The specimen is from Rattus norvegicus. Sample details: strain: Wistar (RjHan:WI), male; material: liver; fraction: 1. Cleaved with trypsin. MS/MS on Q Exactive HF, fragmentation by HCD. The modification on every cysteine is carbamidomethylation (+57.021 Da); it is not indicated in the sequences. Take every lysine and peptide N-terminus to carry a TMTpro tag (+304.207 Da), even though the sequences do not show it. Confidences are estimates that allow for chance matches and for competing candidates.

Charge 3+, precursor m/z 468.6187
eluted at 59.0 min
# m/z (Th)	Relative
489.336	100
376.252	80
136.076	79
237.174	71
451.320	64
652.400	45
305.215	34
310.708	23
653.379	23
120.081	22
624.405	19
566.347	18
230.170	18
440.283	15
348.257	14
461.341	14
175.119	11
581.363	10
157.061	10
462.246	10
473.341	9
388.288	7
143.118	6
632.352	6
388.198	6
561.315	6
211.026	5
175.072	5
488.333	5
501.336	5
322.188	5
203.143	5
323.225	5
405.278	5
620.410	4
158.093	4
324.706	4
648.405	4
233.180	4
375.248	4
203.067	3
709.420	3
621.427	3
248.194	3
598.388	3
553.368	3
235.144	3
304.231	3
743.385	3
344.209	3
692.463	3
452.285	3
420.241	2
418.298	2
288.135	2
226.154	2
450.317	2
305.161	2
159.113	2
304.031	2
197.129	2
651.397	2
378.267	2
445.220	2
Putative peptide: ALYVSDK - 0.99
PTMs: only the fixed ones | Share of listed intensity explained: 59% | Backbone bonds with an ion: 6 of 6 | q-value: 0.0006 | Measured neutral mass: 1402.834 Da | Order taken from the database: none
Marked peaks: 136.076 (imm. Y), 175.072 (internal SD-CO), 203.067 (internal SD), 305.215 (tag ion), 348.257 (a1), 376.252 (b1), 451.320 (y1), 461.341 (a2), 489.336 (b2), 566.347 (y2), 624.405 (a3), 652.400 (b3), 653.379 (y3)